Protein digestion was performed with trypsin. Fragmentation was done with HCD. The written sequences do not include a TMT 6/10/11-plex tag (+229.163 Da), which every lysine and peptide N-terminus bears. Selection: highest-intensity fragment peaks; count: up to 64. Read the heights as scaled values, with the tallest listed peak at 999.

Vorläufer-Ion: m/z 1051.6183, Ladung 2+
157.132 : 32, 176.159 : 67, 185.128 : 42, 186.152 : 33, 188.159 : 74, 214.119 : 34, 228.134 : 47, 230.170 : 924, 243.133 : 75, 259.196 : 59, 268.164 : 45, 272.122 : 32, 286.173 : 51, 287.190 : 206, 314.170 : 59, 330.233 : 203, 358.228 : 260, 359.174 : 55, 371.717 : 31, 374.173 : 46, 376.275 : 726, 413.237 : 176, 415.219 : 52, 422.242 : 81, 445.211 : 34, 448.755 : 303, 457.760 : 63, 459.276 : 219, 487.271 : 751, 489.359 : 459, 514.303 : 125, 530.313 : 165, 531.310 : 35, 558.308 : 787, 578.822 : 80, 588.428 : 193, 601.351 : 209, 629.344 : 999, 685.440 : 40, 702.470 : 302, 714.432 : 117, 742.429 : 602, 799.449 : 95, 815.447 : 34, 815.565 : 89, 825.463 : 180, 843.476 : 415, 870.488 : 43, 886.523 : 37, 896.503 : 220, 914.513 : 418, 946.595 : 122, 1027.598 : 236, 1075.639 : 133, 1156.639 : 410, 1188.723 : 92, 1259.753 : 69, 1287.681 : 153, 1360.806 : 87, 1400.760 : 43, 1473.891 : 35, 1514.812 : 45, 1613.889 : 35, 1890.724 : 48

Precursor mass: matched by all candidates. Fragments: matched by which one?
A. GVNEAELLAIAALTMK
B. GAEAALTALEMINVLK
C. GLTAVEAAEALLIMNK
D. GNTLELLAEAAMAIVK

Option B: GAEAALTALEMINVLK. Matching b and y ions: 4 for A, 24 for B, 2 for C and 5 for D.

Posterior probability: 0.90
Explained peaks:
157.13 → AL-CO internal
185.13 → AL internal
214.12 → NV internal
228.13 → IN internal
230.17 → tag ion
243.13 → LE internal
259.20 → a1
268.16 → ALT-H2O internal
272.12 → AEA internal
286.17 → ALT internal
287.19 → b1
314.17 → ALE internal
330.23 → a2
358.23 → b2
359.17 → MIN internal
374.17 → LEM internal
376.28 → y1
415.22 → TALE internal
445.21 → ALEM internal
459.28 → a3
487.27 → b3
489.36 → y2
530.31 → a4
558.31 → b4
588.43 → y3
601.35 → a5
629.34 → b5
685.44 → y4-NH3
702.47 → y4
714.43 → a6
742.43 → b6
825.46 → b7-H2O
843.48 → b7
886.52 → a8
896.50 → b8-H2O
914.51 → b8
946.60 → y6
1027.60 → b9
1075.64 → y7
1156.64 → b10
1188.72 → y8
1259.75 → y9
1287.68 → b11
1360.81 → y10
1400.76 → b12
1473.89 → y11
1514.81 → b13
1613.89 → b14